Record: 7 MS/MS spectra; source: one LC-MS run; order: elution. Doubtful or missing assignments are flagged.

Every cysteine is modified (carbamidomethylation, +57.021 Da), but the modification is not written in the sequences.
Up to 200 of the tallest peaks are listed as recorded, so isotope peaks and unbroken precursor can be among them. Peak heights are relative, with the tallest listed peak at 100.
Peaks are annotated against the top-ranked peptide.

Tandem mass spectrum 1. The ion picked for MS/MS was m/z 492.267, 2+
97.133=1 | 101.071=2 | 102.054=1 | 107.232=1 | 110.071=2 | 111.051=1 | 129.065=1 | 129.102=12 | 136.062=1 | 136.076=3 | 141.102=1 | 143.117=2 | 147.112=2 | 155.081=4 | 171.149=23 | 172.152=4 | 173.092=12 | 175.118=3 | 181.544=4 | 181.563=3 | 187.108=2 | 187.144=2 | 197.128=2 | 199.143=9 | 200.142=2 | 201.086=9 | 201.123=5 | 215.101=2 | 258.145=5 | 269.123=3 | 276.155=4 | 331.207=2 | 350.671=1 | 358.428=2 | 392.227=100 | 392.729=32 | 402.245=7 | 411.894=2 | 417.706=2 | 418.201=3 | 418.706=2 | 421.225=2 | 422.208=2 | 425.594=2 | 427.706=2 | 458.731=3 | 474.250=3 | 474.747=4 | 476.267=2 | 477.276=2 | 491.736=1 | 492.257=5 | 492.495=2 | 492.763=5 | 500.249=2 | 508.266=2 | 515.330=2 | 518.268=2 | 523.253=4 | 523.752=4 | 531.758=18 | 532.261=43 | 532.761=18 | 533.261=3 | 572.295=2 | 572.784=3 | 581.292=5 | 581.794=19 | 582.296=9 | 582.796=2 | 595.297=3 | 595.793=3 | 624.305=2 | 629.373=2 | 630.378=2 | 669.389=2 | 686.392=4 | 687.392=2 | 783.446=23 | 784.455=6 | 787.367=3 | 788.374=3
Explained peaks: {"175.118": "y1 +R", "331.207": "y3 +GV", "402.245": "y4 +A", "515.330": "y5 +L", "629.373": "y6 +N", "686.392": "y7 +G", "783.446": "y8 +P", "392.227": "y8²⁺", "201.086": "b2 +AE", "173.092": "a2", "101.071": "AG-CO internal", "129.065": "AG internal", "155.081": "PG internal", "269.123": "PGN internal", "102.054": "immonium E", "392.729": "y8²⁺ M+1", "687.392": "y7 M+1", "784.455": "y8 M+1"}
Best hit: AEPGNLAGVR (confidence 99%)

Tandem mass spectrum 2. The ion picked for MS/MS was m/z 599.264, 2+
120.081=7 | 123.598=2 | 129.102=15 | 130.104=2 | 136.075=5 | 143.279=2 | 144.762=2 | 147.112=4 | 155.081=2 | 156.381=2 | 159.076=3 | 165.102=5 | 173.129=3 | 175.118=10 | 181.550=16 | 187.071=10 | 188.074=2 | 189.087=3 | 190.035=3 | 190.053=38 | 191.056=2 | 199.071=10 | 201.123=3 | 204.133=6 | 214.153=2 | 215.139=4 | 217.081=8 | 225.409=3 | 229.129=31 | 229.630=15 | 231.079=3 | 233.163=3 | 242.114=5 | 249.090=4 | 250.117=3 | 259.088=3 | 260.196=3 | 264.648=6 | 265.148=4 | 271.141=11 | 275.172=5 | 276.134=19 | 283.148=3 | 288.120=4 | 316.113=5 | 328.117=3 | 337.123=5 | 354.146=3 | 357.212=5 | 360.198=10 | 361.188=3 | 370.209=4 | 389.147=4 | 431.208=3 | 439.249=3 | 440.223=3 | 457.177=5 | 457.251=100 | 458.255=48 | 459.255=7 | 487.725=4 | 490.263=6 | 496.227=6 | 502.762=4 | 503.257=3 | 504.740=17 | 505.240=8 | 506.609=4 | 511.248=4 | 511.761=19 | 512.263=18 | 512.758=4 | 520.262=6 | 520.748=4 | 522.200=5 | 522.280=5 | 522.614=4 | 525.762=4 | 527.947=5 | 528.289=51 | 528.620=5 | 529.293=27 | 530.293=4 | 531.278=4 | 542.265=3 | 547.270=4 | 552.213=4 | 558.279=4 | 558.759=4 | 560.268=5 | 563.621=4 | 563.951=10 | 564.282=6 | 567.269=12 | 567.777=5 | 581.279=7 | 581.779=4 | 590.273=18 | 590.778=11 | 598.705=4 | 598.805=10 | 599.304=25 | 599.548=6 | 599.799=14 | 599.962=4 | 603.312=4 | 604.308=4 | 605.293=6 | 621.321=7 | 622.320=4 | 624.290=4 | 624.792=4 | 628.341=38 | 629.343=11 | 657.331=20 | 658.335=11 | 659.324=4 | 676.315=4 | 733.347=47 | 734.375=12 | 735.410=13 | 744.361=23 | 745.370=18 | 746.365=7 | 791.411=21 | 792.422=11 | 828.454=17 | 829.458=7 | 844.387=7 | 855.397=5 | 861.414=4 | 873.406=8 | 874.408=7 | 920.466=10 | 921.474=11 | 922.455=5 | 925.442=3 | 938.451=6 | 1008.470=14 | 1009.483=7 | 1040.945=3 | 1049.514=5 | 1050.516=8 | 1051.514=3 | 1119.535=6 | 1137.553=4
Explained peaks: {"147.112": "y1 +K", "204.133": "y2 +G", "275.172": "y3 +A", "490.263": "y5 +SQ", "605.293": "y6 +D", "676.315": "y7 +A", "733.347": "y8 +G", "861.414": "y9 +Q", "431.208": "y9²⁺", "1008.470": "y10 +F", "504.740": "y10²⁺", "190.053": "b1 +[+42.0106]-M[+15.9949]", "337.123": "b2 +F", "522.200": "b4 +QG", "129.102": "y1-H2O", "844.387": "y9-NH3", "496.227": "y10-NH3²⁺", "120.081": "immonium F", "130.104": "y1-H2O M+1", "191.056": "b1 M+1", "505.240": "y10²⁺ M+1"}
Best hit: [+42.0106]-M[+15.9949]FQGADSQAGK (confidence 99%)

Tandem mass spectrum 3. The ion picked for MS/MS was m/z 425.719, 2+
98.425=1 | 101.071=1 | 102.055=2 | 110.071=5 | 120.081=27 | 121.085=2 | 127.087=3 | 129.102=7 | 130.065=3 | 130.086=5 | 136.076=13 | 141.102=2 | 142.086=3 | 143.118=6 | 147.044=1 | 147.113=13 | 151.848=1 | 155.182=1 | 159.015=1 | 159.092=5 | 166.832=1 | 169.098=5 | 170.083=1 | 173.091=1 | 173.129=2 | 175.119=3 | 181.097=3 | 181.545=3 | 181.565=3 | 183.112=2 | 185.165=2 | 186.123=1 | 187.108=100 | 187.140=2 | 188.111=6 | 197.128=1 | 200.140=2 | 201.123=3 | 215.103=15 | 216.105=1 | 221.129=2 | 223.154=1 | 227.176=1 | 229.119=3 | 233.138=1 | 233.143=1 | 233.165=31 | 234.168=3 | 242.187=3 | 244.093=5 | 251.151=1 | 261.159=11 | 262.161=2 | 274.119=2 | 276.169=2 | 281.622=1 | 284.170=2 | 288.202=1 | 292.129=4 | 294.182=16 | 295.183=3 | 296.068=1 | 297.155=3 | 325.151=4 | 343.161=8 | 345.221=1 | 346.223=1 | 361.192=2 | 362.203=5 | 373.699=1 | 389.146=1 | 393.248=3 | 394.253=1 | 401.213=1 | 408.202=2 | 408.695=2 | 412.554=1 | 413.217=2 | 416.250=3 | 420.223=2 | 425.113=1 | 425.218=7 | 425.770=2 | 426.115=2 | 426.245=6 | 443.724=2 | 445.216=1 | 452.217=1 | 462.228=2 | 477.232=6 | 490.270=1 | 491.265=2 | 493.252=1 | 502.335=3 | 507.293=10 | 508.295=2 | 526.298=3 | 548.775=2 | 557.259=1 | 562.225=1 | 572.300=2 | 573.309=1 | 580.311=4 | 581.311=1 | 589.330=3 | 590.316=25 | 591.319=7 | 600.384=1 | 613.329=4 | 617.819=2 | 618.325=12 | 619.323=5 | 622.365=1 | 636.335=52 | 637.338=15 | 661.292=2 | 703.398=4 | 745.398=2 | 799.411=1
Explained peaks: {"147.113": "y1 +K", "294.182": "y2 +F", "393.248": "y3 +V", "507.293": "y4 +N", "636.335": "y5 +E", "215.103": "b2 +DV", "557.259": "b5 +ENV", "129.102": "y1-H2O", "130.086": "y1-NH3", "276.169": "y2-H2O", "490.270": "y4-NH3", "618.325": "y5-H2O", "187.108": "a2", "201.123": "VE-CO internal", "229.119": "VE internal", "244.093": "EN internal", "325.151": "VEN-H2O internal", "343.161": "VEN internal", "102.055": "immonium E", "120.081": "immonium F", "121.085": "immonium F M+1", "188.111": "a2 M+1", "216.105": "b2 M+1", "295.183": "y2 M+1", "394.253": "y3 M+1", "508.295": "y4 M+1", "619.323": "y5-H2O M+1", "637.338": "y5 M+1"}
Best hit: DVENVFK (confidence 95%)

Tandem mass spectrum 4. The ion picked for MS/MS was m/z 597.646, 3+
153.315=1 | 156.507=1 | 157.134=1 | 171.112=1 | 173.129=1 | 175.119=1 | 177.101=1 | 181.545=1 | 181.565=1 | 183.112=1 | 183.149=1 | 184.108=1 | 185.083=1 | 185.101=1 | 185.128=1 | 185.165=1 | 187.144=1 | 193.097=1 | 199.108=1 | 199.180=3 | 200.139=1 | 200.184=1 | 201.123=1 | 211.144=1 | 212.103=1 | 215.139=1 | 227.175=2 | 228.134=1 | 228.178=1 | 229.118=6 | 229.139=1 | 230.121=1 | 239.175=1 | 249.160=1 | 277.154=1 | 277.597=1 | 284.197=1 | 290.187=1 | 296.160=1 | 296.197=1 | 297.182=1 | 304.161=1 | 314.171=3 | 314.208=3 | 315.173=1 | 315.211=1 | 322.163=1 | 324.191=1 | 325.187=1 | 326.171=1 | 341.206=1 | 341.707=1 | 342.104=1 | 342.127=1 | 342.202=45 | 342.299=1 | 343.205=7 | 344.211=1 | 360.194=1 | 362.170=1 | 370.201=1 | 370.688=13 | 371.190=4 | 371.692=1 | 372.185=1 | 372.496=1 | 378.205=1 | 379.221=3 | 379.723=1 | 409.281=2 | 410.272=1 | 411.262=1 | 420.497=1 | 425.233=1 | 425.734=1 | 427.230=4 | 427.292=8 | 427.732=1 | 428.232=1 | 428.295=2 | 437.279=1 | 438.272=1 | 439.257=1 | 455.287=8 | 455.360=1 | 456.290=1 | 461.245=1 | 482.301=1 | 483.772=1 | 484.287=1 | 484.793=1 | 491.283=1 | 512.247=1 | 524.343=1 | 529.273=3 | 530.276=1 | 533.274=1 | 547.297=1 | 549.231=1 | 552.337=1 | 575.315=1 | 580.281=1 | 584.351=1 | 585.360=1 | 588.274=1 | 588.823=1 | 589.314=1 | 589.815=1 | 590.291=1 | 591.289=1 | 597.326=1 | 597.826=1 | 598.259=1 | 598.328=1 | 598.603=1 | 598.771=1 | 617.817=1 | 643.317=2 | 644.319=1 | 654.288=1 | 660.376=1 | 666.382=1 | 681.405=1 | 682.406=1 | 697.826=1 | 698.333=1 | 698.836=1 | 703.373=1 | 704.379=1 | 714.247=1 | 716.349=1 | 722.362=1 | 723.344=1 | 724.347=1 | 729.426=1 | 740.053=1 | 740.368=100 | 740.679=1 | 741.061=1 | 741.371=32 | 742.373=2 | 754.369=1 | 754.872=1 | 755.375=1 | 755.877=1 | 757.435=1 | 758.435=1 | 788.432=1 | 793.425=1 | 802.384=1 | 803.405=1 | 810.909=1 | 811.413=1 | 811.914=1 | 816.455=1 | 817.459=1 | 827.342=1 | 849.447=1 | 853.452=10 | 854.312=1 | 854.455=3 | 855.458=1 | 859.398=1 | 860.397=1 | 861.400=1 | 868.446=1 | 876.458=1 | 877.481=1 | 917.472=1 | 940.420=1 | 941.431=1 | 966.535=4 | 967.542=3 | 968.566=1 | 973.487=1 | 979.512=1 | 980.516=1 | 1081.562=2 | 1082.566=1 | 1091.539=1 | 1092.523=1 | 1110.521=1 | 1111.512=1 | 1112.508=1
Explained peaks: {"175.119": "y1 +R", "584.351": "y5", "681.405": "y6 +P", "341.206": "y6²⁺", "617.817": "y11²⁺", "697.826": "y12²⁺ +C", "754.369": "y13²⁺ +L", "810.909": "y14²⁺ +L", "171.112": "b2 +GI", "284.197": "b3 +L", "793.425": "b7", "1110.521": "b10 +DSD", "802.384": "y14-NH3²⁺", "1092.523": "b10-H2O", "341.707": "y6²⁺ M+1", "682.406": "y6 M+1", "698.333": "y12²⁺ M+1", "698.836": "y12²⁺ M+2", "754.872": "y13²⁺ M+1", "755.375": "y13²⁺ M+2", "755.877": "y13²⁺ M+3", "811.413": "y14²⁺ M+1", "811.914": "y14²⁺ M+2"}
Best hit: GILLCHVDSDPPAQLR (confidence 60%); else something else (confidence 40%)
Another precursor seems to contribute: IDIIPNPQER (2+, m/z 597.83): b2 229.118, y2 304.161, b3 342.202, b4 455.287, y4 529.273, b5 552.337, y5 643.317, b6 666.382, y6 740.368, y7 853.452, y8 966.535, y9 1081.562

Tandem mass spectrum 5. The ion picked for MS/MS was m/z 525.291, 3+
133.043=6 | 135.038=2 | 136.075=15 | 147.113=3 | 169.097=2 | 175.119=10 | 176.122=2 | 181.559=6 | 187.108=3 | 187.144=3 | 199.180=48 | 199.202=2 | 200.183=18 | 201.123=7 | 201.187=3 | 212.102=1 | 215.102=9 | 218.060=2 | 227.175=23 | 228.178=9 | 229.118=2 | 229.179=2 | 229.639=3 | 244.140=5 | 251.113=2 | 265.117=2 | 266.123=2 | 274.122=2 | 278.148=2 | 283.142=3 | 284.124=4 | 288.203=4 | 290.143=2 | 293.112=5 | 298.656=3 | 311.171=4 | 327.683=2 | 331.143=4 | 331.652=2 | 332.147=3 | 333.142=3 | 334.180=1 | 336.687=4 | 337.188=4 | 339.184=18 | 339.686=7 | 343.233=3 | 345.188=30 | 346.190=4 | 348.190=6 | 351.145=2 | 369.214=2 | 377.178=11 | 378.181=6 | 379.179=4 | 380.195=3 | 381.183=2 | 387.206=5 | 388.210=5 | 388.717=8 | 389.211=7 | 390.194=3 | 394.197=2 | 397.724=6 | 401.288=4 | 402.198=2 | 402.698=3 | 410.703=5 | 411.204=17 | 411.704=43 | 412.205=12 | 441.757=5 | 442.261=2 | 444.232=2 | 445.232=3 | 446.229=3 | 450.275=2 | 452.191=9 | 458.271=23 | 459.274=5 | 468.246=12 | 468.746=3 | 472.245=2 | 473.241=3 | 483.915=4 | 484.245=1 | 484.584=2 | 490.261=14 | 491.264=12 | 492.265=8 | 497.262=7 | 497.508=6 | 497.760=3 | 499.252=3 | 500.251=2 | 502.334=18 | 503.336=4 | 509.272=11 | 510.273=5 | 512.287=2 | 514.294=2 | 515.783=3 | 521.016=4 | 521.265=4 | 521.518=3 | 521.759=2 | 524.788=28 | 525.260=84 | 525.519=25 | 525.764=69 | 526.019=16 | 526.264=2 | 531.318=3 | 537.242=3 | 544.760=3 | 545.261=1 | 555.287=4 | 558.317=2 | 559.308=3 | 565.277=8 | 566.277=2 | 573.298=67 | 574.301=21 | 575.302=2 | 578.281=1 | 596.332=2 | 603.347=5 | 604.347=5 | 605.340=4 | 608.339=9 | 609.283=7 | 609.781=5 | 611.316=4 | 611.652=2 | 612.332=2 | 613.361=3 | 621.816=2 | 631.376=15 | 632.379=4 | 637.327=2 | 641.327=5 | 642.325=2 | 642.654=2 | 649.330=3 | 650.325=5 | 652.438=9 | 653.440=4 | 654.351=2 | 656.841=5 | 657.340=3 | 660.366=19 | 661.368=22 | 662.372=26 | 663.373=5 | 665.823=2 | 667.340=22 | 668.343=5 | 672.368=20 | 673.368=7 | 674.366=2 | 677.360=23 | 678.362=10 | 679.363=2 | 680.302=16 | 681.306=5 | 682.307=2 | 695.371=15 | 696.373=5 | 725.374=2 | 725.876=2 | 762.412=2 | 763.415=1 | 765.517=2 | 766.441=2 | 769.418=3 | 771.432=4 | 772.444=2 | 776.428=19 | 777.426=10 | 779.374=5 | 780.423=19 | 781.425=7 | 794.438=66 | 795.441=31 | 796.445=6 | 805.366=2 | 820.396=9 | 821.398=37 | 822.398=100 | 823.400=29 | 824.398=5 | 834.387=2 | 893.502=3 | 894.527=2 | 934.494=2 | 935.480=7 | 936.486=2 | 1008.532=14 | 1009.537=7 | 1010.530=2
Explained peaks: {"175.119": "y1 +R", "288.203": "y2 +I", "401.288": "y3 +L", "502.334": "y4 +T", "631.376": "y5 +E", "794.438": "y6 +Y", "397.724": "y6²⁺", "499.252": "b5", "298.656": "b6²⁺ +P", "667.340": "b7 +A", "780.423": "b8 +I", "472.245": "b9²⁺ +Y", "613.361": "y5-H2O", "776.428": "y6-H2O", "388.717": "y6-H2O²⁺", "389.211": "y6-NH3²⁺", "290.143": "b6-NH3²⁺", "649.330": "b7-H2O", "762.412": "b8-H2O", "337.188": "PAPA internal", "348.190": "AIY internal", "136.075": "immonium Y", "176.122": "y1 M+1", "500.251": "b5 M+1", "503.336": "y4 M+1", "632.379": "y5 M+1", "668.343": "b7 M+1", "763.415": "b8-H2O M+1", "777.426": "y6-H2O M+1", "781.425": "b8 M+1", "795.441": "y6 M+1", "796.445": "y6 M+2"}
Best hit: DSKPAPAIYETLIR (confidence 99%)
Another precursor seems to contribute: LLCGLLSDR (2+, m/z 523.79): b2 227.175, y3 377.178, b3 387.206, y4 490.261, y5 603.347, y6 660.366, y7 820.396

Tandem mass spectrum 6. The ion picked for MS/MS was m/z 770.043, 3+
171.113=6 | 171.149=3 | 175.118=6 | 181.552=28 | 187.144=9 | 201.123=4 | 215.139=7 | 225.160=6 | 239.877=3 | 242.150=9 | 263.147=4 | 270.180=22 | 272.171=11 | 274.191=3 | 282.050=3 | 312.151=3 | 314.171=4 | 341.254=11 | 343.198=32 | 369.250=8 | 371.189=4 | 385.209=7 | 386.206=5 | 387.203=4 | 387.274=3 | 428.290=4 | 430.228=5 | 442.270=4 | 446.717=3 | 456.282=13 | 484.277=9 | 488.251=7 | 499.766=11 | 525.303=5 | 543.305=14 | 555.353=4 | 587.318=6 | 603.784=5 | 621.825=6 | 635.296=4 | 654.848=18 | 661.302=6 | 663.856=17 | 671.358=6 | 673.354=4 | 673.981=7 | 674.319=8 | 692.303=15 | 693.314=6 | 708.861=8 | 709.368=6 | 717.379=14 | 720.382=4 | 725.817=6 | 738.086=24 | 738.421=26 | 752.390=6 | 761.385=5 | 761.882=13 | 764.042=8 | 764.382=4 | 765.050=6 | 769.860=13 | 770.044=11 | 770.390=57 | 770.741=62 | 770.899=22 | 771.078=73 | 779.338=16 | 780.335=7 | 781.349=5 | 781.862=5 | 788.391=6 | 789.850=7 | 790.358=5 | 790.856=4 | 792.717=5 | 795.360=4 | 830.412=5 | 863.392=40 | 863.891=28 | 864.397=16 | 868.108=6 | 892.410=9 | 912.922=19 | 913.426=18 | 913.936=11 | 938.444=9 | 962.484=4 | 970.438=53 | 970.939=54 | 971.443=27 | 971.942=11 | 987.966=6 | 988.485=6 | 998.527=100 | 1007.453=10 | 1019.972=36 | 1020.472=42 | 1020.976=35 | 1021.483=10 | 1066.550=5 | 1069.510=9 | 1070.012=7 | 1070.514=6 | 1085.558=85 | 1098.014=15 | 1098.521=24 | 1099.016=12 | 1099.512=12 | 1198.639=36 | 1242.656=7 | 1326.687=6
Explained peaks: {"175.118": "y1 +R", "488.251": "y4 +SPE", "692.303": "y6 +GM[+15.9949]", "779.338": "y7 +S", "892.410": "y8 +L", "446.717": "y8²⁺", "1007.453": "y9 +D", "603.784": "y11²⁺ +KA", "661.302": "y12²⁺ +D", "725.817": "y13²⁺ +E", "789.850": "y14²⁺ +Q", "863.392": "y15²⁺ +F", "912.922": "y16²⁺ +V", "970.438": "y17²⁺ +D", "1019.972": "y18²⁺ +V", "1069.510": "y19²⁺ +V", "1098.014": "y20²⁺ +G", "171.113": "b2 +LG", "270.180": "b3 +V", "369.250": "b4 +V", "484.277": "b5 +D", "708.861": "b13²⁺", "781.349": "y14-NH3²⁺", "938.444": "y17-CH4SO²⁺", "341.254": "a4", "764.042": "parent-H2O³⁺", "770.044": "parent³⁺", "314.171": "VVD internal", "371.189": "GVVD internal", "709.368": "b13²⁺ M+1", "764.382": "parent-H2O³⁺ M+1", "780.335": "y7 M+1", "790.358": "y14²⁺ M+1", "790.856": "y14²⁺ M+2", "863.891": "y15²⁺ M+1", "864.397": "y15²⁺ M+2", "913.426": "y16²⁺ M+1", "970.939": "y17²⁺ M+1", "971.443": "y17²⁺ M+2", "971.942": "y17²⁺ M+3", "1020.472": "y18²⁺ M+1", "1020.976": "y18²⁺ M+2", "1021.483": "y18²⁺ M+3", "1070.012": "y19²⁺ M+1", "1070.514": "y19²⁺ M+2", "1098.521": "y20²⁺ M+1", "1099.016": "y20²⁺ M+2", "1099.512": "y20²⁺ M+3"}
Best hit: LGVVDVFQEDKADLSGM[+15.9949]SPER (confidence 99%)
Another precursor seems to contribute: TLQISPLDNGDLVR (2+, m/z 770.92): b2 215.139, b3 343.198, y3 387.274, b4 456.282, y7 788.391, y9 998.527, y10 1085.558, y11 1198.639

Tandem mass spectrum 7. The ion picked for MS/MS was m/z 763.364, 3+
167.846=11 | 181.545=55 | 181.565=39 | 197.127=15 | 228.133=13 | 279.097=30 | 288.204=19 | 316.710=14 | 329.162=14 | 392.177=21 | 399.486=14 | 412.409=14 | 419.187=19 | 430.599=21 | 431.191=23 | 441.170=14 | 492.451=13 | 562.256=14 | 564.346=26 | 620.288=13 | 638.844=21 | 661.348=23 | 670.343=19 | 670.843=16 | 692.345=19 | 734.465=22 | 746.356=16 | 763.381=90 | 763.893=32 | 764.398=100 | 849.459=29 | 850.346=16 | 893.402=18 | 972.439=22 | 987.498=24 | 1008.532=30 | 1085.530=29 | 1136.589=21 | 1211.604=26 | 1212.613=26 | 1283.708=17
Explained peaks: {"288.204": "y2 +LR", "564.346": "y4 +YL", "734.465": "y6 +GL", "1211.604": "y11", "670.343": "y12²⁺ +Q", "850.346": "b7", "1136.589": "y10-H2O", "441.170": "b4-H2O", "670.843": "y12²⁺ M+1", "1212.613": "y11 M+1"}
Best hit: EEAEDYLVQGGM[+15.9949]TDGLYLLR (confidence 90%)

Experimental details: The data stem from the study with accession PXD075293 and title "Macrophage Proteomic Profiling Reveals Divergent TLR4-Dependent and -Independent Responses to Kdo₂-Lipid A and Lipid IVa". This one is from Mus musculus. Recorded for this sample: strain: immortalized bone-marrow-derived macrophages (iBMDM); material: cells; genotype: wild type; treatment: Pam3CSK4 priming then transfected Kdo2-lipid A (double stimulation); time: 6 h priming then 24 h transfection. enzyme=trypsin. Fragmentation by HCD; spectra measured on LTQ Orbitrap Elite.